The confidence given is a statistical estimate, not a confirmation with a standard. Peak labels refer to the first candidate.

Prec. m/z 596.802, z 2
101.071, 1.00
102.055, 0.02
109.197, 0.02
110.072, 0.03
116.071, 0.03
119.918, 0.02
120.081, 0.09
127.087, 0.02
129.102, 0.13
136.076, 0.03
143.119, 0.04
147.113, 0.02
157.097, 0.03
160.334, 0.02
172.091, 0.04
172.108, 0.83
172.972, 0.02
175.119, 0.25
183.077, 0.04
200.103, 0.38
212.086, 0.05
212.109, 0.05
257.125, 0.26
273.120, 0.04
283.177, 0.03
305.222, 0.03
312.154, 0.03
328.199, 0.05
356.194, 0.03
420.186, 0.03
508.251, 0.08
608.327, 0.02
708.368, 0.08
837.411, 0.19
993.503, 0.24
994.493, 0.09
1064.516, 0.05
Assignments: {"a1": 101.071, "a2": 172.108, "b2": 200.103, "b3": 257.125, "y1": 175.119, "y9": 993.503, "y7": 837.411, "GV-CO internal": 129.102, "immonium F": 120.081, "y6": 708.368, "y4": 508.251, "a4": 328.199, "y2-NH3": 273.120, "GV internal": 157.097, "b4": 356.194, "y3-NH3": 420.186, "immonium E": 102.055}
Sequences that fit:
#1 (+57.02)-AAGVETVAFDR [moderate, 70%]

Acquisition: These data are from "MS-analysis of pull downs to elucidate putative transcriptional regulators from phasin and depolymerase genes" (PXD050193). Taxon: Cupriavidus necator H16. Sample conditions: strain: Re2058/pCB113 (derived from H16); material: promoter pull-down eluate from crude protein extract; medium: mineral salts medium with canola oil and urea; treatment: promoter DNA pull-down. Digested with trypsin. The spectra were recorded on Q Exactive HF. Peaks come from MaxQuant's processed lists, in which most multiply charged fragments are given as 1+.